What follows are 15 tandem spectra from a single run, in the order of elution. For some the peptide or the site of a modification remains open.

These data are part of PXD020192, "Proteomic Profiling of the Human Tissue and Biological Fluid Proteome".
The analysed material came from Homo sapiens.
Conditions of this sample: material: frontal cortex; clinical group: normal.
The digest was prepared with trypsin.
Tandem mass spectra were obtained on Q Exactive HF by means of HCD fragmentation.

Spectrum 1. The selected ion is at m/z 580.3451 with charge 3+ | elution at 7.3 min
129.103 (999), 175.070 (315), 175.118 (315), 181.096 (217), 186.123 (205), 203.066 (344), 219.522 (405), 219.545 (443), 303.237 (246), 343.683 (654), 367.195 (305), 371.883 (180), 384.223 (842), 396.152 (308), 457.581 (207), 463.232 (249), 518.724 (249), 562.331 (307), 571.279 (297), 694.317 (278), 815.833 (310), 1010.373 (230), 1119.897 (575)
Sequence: no peptide assigned

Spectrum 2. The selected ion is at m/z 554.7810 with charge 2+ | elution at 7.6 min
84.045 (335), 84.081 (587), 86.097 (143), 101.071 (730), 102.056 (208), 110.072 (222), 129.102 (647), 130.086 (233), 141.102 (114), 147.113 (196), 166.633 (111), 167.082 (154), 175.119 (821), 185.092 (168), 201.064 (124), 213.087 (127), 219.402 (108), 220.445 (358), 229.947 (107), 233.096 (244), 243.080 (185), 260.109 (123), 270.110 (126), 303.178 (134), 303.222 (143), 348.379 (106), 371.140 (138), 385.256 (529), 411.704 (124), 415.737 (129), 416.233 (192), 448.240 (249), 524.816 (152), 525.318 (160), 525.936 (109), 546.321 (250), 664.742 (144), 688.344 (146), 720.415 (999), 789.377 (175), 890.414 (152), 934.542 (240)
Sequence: no reliable match

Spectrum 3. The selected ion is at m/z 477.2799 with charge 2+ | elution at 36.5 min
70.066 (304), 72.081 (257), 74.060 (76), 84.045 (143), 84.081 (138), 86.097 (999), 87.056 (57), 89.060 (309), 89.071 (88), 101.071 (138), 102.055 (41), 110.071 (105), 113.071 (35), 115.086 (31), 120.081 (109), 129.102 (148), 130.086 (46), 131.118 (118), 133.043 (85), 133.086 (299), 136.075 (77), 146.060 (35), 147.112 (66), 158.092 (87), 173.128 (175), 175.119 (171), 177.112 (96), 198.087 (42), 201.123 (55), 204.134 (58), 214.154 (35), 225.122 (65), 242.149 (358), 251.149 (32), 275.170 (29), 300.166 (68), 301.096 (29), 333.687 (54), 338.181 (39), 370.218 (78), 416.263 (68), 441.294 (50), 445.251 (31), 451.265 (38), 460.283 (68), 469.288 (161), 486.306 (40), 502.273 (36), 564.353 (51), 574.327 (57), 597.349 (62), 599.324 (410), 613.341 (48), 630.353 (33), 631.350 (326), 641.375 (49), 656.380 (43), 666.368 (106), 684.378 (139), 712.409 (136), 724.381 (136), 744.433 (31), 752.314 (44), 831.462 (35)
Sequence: LQLPGAAQR
Match probability: 85%
Mods: none
Molecular formula: C41H72N14O12
Stretches of unproven order: L1-Q2, A6-Q8
What each peak is: 70.066 -> immonium P, 84.045 -> immonium Q-17, 86.097 -> immonium L/I, 101.071 -> immonium Q, 158.092 -> y1-17, 175.119 -> y1, 214.154 -> a2, 225.122 -> b2-17, 242.149 -> b2, 300.166 -> y6^2, 445.251 -> y4, 502.273 -> y5, 599.324 -> y6, 712.409 -> y7

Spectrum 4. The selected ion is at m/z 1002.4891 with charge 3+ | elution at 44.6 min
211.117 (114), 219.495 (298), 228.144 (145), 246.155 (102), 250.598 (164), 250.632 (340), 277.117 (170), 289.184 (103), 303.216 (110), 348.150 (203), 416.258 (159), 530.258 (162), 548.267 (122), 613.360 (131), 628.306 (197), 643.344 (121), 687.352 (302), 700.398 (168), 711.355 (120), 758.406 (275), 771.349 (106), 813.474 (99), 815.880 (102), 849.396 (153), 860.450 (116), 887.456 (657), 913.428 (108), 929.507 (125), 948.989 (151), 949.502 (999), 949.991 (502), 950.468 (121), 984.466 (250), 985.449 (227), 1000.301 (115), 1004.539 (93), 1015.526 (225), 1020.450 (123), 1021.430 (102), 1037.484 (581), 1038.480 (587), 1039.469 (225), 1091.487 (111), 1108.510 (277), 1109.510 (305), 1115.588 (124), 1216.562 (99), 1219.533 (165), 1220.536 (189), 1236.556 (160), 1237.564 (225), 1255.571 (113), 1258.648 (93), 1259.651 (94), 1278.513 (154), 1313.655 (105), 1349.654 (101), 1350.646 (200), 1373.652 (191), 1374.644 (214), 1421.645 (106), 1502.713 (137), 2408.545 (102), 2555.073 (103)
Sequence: unassigned

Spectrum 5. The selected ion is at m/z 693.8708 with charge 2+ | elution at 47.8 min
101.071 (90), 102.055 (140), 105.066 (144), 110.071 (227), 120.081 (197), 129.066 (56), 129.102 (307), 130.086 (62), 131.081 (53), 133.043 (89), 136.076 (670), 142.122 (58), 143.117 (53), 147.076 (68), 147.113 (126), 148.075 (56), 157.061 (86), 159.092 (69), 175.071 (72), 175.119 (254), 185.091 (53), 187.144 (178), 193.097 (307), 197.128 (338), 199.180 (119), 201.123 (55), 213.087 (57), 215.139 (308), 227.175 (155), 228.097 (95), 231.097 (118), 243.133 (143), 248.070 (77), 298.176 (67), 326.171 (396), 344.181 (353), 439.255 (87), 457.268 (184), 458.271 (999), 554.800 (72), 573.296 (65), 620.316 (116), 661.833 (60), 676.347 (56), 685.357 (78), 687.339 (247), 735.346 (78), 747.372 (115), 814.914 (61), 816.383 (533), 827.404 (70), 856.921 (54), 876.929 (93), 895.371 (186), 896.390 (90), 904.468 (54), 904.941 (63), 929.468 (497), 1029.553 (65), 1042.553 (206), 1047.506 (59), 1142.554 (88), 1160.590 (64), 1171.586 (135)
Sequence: unassigned

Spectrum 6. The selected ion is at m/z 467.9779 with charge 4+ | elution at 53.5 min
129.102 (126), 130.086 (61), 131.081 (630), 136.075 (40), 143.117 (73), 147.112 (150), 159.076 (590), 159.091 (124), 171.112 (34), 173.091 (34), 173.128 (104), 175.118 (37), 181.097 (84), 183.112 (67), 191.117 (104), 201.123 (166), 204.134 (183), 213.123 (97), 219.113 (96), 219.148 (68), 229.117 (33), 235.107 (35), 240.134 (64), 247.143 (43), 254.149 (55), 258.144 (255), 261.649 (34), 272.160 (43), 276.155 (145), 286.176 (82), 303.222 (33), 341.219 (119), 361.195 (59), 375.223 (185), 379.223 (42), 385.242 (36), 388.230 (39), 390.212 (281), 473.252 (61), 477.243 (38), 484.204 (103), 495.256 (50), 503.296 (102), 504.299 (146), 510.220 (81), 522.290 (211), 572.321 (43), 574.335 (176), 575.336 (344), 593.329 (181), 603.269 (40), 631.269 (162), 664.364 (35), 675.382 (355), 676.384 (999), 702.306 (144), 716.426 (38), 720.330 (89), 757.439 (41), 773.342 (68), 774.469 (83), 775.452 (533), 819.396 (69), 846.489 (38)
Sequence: unassigned

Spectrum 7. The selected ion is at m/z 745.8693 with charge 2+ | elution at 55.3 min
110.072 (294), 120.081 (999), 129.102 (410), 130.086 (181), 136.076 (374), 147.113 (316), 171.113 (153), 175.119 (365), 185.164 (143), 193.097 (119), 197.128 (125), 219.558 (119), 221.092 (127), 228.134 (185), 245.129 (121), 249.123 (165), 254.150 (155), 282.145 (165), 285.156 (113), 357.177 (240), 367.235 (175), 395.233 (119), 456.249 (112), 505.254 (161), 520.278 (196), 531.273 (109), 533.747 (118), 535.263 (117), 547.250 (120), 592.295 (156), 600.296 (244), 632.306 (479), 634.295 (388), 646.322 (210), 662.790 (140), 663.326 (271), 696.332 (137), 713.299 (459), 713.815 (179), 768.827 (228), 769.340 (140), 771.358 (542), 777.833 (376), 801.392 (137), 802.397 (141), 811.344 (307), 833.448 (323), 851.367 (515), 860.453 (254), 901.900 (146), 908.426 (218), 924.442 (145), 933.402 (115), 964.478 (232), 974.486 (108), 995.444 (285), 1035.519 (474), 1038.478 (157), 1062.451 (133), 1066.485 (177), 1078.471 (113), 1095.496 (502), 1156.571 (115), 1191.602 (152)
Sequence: no reliable match

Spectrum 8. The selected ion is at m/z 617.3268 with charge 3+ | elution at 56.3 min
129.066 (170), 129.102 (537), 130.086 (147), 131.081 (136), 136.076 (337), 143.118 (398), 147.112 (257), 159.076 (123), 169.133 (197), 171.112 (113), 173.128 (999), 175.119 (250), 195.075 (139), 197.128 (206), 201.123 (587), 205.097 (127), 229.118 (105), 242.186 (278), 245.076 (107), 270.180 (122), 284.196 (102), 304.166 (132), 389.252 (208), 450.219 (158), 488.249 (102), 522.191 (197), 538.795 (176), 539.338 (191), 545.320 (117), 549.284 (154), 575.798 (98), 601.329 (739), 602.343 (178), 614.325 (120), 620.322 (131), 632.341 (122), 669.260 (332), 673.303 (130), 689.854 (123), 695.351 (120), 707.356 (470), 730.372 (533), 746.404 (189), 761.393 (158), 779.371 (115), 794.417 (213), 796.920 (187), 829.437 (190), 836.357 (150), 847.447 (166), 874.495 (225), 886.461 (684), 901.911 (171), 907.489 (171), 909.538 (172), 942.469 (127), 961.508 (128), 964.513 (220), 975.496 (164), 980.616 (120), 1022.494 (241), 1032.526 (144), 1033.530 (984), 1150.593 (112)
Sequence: unidentified
A peptide near this m/z would explain some peaks: ASTTLDIKDSISAVSSEK/3 at m/z 617.99, with 147.112 -> y1, 159.076 -> b2, 450.219 -> y4, 549.284 -> y5, 620.322 -> y6, 707.356 -> y7, 1022.494 -> y10, 1032.526 -> b10, 1150.593 -> y11

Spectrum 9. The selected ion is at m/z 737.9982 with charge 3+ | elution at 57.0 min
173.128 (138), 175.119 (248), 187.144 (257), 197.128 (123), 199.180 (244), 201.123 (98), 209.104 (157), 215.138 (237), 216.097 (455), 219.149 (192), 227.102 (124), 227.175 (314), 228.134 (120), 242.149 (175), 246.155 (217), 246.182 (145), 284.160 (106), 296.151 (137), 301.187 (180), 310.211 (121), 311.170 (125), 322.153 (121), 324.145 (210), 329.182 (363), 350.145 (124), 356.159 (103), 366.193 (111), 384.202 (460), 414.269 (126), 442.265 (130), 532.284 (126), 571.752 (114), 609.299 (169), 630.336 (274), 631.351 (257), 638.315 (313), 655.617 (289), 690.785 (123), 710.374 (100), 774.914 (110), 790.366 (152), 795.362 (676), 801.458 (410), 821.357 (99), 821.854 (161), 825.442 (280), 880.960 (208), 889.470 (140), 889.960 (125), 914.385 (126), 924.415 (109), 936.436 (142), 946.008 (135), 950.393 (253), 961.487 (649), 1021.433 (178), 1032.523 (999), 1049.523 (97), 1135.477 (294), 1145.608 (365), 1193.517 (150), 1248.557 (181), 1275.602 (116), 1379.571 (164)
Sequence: not identified

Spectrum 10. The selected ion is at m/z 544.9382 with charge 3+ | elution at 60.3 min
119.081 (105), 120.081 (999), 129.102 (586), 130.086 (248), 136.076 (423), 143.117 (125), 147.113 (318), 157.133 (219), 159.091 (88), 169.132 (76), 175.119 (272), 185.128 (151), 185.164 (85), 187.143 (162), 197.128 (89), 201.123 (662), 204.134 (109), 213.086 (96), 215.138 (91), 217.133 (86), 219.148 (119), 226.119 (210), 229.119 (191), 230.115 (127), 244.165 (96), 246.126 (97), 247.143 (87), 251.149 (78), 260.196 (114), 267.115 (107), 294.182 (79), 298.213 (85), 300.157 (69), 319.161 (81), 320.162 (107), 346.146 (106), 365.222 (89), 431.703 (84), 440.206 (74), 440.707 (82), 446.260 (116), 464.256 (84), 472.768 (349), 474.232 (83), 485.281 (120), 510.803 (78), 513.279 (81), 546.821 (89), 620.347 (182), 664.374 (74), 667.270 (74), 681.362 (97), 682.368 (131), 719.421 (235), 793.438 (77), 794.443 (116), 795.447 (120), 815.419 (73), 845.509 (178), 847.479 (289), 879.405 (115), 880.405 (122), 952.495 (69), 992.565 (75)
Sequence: no confident match

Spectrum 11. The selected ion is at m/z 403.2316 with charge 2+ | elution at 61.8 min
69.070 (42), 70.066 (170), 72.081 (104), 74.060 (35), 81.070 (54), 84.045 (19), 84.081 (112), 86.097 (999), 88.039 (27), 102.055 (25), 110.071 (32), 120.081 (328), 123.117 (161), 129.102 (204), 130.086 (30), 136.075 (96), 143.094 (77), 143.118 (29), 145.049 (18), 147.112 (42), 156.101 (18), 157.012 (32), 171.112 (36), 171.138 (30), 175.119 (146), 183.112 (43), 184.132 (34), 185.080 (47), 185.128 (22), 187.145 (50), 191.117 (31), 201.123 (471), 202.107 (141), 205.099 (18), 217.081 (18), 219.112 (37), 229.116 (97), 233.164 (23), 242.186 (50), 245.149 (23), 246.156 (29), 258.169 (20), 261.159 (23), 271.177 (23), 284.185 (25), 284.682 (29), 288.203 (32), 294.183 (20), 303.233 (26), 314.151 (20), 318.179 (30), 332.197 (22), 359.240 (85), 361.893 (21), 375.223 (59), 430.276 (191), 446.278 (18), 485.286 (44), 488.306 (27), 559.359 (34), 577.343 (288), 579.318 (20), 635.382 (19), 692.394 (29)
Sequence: DLFALAR
Match probability: 70%
What each peak is: 86.097 -> immonium L/I, 88.039 -> a1, 120.081 -> immonium F, 175.119 -> y1, 185.128 -> internal-AL, 191.117 -> internal-FA-28, 201.123 -> a2, 219.112 -> internal-FA, 229.116 -> b2, 233.164 -> internal-LF-28, 246.156 -> y2, 261.159 -> internal-LF, 332.197 -> internal-LFA, 359.240 -> y3, 430.276 -> y4, 577.343 -> y5

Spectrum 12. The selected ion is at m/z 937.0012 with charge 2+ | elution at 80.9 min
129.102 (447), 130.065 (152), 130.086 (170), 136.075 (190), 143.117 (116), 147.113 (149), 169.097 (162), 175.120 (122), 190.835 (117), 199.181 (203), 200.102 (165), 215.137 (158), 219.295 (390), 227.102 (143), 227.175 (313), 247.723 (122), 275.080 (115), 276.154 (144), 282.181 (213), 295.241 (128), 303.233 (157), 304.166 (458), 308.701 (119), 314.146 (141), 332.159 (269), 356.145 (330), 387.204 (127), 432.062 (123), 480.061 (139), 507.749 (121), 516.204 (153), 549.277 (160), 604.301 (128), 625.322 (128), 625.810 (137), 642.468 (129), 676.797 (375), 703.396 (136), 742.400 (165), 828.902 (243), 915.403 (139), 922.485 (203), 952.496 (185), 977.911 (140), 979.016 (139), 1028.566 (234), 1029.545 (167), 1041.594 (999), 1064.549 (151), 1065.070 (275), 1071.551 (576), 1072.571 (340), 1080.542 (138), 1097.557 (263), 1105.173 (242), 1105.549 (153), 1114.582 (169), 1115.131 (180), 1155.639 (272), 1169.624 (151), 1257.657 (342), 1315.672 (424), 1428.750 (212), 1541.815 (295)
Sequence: unassigned

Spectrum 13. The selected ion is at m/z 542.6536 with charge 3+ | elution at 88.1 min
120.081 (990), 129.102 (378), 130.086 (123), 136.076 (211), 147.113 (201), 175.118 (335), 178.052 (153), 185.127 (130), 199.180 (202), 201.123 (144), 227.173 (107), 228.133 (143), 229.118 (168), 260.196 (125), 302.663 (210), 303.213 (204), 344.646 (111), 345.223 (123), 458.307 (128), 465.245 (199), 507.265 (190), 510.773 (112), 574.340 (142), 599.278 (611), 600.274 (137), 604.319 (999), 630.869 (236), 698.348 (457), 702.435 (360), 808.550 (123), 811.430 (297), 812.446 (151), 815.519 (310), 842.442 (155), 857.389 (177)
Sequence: RESPEVLLTLDILK
Match probability: 90%
Mods: none
Molecular formula: C73H128N18O23
Stretches of unproven order: R1-E5, T9-I12
What each peak is: 129.102 -> y1-18, 130.086 -> y1-17, 147.113 -> y1, 260.196 -> y2, 599.278 -> b5, 698.348 -> b6, 702.435 -> y6, 811.430 -> b7, 815.519 -> y7

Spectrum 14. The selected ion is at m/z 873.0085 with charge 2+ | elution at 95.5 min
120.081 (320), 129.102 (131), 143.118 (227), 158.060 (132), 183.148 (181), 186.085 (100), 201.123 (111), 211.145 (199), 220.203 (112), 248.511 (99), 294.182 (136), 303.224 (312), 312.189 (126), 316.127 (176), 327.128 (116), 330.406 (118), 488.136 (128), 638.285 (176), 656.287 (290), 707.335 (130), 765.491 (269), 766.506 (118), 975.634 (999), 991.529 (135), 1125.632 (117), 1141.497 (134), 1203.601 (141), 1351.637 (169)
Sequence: none found

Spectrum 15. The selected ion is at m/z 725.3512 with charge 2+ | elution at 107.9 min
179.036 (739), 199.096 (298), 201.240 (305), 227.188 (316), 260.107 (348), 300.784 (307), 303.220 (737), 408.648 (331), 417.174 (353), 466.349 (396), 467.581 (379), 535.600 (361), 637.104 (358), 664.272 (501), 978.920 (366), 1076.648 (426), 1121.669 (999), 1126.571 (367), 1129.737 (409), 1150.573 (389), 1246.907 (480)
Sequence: GAFC[Carbamidomethyl]EVRPDDKR
Match probability: 35%
What each peak is: 664.272 -> b6